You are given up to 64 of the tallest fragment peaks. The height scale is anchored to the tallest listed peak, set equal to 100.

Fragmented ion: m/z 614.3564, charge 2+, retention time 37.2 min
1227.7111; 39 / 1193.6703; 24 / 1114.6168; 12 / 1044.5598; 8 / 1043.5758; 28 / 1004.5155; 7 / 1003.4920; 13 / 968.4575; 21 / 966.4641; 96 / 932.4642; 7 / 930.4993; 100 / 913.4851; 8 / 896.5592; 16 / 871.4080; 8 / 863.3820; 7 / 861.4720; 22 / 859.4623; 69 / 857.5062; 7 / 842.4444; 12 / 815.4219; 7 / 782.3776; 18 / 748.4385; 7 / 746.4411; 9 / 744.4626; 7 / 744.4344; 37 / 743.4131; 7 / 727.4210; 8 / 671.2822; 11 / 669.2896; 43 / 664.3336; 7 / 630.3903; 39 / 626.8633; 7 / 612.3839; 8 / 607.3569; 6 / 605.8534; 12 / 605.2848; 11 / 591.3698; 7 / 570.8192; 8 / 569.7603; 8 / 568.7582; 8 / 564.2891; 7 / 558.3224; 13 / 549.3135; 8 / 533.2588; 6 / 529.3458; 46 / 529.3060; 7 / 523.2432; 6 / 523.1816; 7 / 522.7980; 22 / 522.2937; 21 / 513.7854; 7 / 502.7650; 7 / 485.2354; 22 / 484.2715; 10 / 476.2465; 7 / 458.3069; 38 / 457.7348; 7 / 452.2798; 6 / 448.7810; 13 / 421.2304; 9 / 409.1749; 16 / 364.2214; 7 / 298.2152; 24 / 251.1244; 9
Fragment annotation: {"b3+": 298.2152, "y8-H2O++": 421.2304, "y4+": 458.3069, "b5+": 484.2715, "y10-NH3++": 513.7854, "y10++": 522.2937, "y10++ isotope": 522.7980, "y5+": 529.3458, "y6-H2O+": 612.3839, "y6+": 630.3903, "y7+": 744.4344, "y8-NH3+": 842.4444, "y8+": 859.4623, "y9-NH3+": 913.4851, "y9+": 930.4993, "y10+": 1043.5758, "y11+": 1114.6168}
Peptide candidates: {"LALADNTAGLIR": "very strong"}
Modifications: none | Formula: C53H94N16O17 | Bonds covered: 8 of 11 | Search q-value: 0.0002 | Taxon: Caulobacter vibrioides | Neutral mass: 1226.698 Da | Stretches of unproven order: G9-R12

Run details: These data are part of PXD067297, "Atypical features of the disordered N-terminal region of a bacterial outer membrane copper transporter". organism=Caulobacter vibrioides NA1000. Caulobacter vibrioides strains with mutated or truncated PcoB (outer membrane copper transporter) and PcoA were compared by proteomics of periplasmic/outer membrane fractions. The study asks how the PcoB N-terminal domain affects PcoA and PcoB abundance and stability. Conditions of this sample: strain: NA1000; medium: PYE. Digested with trypsin. Acquisition instrument: timsTOF Pro.